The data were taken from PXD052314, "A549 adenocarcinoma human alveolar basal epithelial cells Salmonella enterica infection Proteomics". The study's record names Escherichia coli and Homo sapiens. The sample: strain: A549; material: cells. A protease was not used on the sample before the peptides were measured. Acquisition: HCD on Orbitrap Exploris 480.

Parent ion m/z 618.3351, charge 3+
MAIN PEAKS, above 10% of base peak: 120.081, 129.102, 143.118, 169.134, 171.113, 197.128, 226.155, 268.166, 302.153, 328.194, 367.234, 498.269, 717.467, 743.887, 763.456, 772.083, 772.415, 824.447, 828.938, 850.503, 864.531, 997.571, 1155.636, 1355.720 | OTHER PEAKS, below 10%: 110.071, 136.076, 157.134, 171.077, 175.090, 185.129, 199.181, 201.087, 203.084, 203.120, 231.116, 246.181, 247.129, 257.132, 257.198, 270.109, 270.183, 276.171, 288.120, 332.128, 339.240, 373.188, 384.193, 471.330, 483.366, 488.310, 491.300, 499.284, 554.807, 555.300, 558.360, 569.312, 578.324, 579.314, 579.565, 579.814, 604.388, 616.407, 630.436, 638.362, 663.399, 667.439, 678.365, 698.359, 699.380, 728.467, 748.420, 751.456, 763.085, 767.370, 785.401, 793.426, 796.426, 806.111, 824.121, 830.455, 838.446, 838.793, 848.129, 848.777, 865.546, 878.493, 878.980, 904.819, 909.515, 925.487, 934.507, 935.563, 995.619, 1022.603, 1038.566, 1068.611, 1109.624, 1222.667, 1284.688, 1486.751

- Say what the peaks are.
  247.129 y2, 488.310 y4, 616.407 y5, 850.503 y7, 997.571 y8, 499.284 y8²⁺, 1068.611 y9, 1155.636 y10, 578.324 y10²⁺, 1284.688 y11, 1355.720 y12, 678.365 y12²⁺, 1486.751 y13, 743.887 y13²⁺, 793.426 y14²⁺, 828.938 y15²⁺, 197.128 b2, 268.166 b3, 367.234 b4, 498.269 b5, 569.312 b6, 698.359 b7, 767.370 b8-H2O, 169.134 a2, 339.240 a4, 143.118 int. VA-CO, 171.113 int. VA, 175.090 int. MA-CO, 201.087 int. AE, 203.084 int. MA, 203.120 int. VM-CO, 231.116 int. VM, 257.198 int. KK, 270.109 int. AES-H2O, 270.183 int. VAV, 276.171 int. FK, 288.120 int. AES, 302.153 int. AVM, 332.128 int. MAE, 373.188 int. AVMA, 483.366 int. KKLL, 491.300 int. SFKK, 120.081 immonium F

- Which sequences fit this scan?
  PVAVMAESAFSFKKLLD - firm, 99%